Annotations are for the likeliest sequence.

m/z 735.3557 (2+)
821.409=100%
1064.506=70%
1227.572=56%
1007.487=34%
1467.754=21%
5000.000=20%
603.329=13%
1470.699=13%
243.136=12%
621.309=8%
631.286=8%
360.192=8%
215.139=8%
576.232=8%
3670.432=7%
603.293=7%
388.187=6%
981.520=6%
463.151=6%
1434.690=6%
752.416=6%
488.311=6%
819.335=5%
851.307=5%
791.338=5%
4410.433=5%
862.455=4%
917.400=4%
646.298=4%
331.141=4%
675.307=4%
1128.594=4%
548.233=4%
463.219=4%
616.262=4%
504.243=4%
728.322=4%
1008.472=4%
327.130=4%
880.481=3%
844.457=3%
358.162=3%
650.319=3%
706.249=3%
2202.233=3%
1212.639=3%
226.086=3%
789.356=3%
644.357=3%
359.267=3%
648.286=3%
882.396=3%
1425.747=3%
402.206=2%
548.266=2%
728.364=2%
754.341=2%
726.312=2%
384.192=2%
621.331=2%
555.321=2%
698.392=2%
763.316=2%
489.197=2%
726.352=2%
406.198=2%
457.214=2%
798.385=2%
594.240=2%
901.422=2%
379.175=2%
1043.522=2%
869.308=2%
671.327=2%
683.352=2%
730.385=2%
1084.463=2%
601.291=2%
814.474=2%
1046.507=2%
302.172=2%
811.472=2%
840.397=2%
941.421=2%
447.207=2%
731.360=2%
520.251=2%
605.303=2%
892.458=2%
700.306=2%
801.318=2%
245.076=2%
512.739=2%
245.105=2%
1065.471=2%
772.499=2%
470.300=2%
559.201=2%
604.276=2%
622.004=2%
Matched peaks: 359.267 = y3, 488.311 = y4, 603.329 = y5, 821.409 = y7, 1007.487 = y8, 504.243 = y8^2+, 1064.506 = y9, 1227.572 = y10, 243.136 = b2, 406.198 = b3, 463.219 = b4, 470.300 = y4-H2O, 402.206 = y7-H2O^2+, 1046.507 = y9-H2O, 388.187 = b3-H2O, 631.286 = b5-H2O, 215.139 = a2, 726.352 = precursor-H2O^2+, 245.076 = internal DE, 331.141 = internal GWS, 358.162 = internal DEI, 463.151 = internal SMDE
Shortlist:
  ELYGWSMDEIVK (prob. 99%)
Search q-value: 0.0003; Observed mass: 1468.697 Da; Order not shown by the fragments: E1-L2, S6-M7, I10-K12

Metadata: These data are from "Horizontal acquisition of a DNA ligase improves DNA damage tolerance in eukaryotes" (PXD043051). Species sampled: Adineta vaga. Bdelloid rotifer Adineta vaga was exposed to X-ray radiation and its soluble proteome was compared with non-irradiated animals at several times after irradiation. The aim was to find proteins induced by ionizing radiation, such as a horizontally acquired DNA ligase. Recorded for this sample: material: whole animal soluble protein extract. Protease: trypsin. The instrument was timsTOF Pro.